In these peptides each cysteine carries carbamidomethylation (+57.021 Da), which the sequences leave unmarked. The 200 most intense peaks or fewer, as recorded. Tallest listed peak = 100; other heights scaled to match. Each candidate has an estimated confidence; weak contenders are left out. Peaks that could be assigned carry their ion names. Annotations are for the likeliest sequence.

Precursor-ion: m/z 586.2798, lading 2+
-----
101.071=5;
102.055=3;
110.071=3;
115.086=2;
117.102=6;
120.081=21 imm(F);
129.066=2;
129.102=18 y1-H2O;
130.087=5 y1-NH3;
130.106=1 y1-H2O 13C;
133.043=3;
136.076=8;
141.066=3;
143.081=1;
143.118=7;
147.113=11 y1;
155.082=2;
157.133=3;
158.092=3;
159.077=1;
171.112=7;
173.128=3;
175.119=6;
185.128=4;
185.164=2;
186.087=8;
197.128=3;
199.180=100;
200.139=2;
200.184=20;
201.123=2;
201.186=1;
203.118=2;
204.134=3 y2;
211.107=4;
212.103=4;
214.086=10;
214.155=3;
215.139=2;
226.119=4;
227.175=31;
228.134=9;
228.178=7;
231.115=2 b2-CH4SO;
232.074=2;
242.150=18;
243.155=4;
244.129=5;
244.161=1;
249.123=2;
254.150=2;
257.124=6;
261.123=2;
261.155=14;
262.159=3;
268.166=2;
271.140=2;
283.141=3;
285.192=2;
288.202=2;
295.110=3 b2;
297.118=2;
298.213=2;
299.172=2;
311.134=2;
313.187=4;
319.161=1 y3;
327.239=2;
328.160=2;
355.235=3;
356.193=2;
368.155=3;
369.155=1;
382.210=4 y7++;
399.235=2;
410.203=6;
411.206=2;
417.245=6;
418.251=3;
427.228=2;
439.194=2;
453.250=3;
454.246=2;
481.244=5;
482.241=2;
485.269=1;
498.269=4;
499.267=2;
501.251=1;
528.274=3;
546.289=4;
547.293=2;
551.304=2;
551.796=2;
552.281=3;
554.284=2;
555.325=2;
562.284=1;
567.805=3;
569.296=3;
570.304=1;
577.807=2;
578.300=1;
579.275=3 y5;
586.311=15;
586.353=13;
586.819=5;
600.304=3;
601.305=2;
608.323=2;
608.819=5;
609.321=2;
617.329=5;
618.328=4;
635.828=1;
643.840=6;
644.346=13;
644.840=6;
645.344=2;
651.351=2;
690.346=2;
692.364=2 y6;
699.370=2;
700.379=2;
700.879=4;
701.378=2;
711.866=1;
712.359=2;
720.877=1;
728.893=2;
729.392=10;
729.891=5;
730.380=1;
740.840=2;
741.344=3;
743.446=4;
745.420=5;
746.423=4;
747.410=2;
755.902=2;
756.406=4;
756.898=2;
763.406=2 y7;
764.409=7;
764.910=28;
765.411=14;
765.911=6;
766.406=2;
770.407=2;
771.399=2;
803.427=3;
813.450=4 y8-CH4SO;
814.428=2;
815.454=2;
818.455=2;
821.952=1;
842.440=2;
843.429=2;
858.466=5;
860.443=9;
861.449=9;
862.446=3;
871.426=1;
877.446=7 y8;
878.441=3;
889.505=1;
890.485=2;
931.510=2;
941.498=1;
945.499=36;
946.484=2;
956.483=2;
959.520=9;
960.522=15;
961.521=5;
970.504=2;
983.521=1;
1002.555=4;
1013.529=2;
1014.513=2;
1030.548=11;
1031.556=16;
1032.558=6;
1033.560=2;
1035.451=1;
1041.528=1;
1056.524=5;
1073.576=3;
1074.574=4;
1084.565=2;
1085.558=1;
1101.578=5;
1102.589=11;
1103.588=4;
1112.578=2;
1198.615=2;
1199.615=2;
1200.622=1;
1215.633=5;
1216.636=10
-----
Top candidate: FM[+15.9949]NAIM[+15.9949]LDGK
How sure: 90%
PTMs: oxidation on M2 and oxidation on M6 | Formula: C50H82N12O16S2 | Calculated monoisotopic mass: 1170.5413 Da | Error: +3.2 ppm | Share of listed intensity explained: 9% | Cleavages seen: 7 of 9 | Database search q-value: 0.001 | Measured neutral mass: 1170.545 Da
Further peaks fit a co-eluting peptide: LIAGIANAAVDKAEGVNK, 3+, precursor 585.33. Ions: 227.175 b2, 261.155 y2, 298.213 b3, 355.235 b4, 417.245 y4, 546.289 y5, 617.329 y6, 745.420 y7, 860.443 y8, 959.520 y9, 1030.548 y10, 1215.633 y12

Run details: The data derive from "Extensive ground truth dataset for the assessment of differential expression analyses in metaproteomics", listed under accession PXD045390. The proteins underwent trypsin digestion. The measurements used Orbitrap Exploris 480 as the mass spectrometer and HCD for fragmentation.